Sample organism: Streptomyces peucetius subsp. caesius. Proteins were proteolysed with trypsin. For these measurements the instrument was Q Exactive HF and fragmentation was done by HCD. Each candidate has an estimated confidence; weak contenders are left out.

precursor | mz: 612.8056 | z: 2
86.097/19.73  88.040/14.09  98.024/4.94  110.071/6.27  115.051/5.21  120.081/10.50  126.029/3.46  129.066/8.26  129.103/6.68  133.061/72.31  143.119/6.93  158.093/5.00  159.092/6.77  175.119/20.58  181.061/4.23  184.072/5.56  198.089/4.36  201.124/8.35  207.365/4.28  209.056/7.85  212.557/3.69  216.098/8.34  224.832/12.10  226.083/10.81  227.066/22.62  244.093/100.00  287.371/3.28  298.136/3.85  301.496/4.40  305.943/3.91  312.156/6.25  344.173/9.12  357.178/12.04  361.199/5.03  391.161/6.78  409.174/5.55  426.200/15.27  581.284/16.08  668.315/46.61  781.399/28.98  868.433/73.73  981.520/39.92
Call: DQLSISGYWR [0.99]
Molecular formula: C55H81N15O17
Explained intensity: 70%
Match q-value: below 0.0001
Precursor neutral mass: 1223.597 Da
Ion assignments:
86.097/19.73[Imm-L/I]  88.040/14.09[a1]  98.024/4.94[?]  110.071/6.27[?]  115.051/5.21[?]  120.081/10.50[?]  126.029/3.46[?]  129.066/8.26[?]  129.103/6.68[?]  133.061/72.31[?]  143.119/6.93[?]  158.093/5.00[y1-NH3]  159.092/6.77[Imm-W]  175.119/20.58[y1]  181.061/4.23[?]  184.072/5.56[?]  198.089/4.36[?]  201.124/8.35[int(LS)]  207.365/4.28[?]  209.056/7.85[?]  212.557/3.69[?]  216.098/8.34[a2]  224.832/12.10[?]  226.083/10.81[b2-H2O]  227.066/22.62[b2-NH3]  244.093/100.00[b2]  287.371/3.28[?]  298.136/3.85[?]  301.496/4.40[?]  305.943/3.91[?]  312.156/6.25[?]  344.173/9.12[y2-NH3]  357.178/12.04[b3]  361.199/5.03[y2]  391.161/6.78[?]  409.174/5.55[?]  426.200/15.27[b4-H2O]  581.284/16.08[y4]  668.315/46.61[y5]  781.399/28.98[y6]  868.433/73.73[y7]  981.520/39.92[y8]